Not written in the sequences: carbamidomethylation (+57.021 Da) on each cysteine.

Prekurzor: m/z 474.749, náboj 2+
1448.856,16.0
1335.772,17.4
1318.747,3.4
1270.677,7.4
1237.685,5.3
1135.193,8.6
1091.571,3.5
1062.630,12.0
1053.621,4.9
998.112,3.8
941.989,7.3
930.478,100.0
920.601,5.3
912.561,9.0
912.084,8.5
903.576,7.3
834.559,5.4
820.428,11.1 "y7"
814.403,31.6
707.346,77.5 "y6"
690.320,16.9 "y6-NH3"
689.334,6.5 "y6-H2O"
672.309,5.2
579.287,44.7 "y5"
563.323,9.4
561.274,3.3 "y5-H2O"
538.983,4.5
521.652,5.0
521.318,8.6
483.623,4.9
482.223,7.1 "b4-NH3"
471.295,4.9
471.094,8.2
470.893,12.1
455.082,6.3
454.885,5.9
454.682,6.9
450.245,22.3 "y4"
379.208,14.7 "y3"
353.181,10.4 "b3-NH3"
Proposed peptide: QLQEAGFR
ID confidence: 0.99
Monoisotopic mass: 947.4825 Da
Share of listed intensity explained: 39%
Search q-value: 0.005
Protein match: proline--tRNA ligase (LOC112279202, A0A2K1L033)
Position in protein: 385-392
Residues the ladder does not order: G6-R8

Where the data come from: Sample: Physcomitrium patens. The protease here was trypsin. Recorded on LTQ Orbitrap Velos.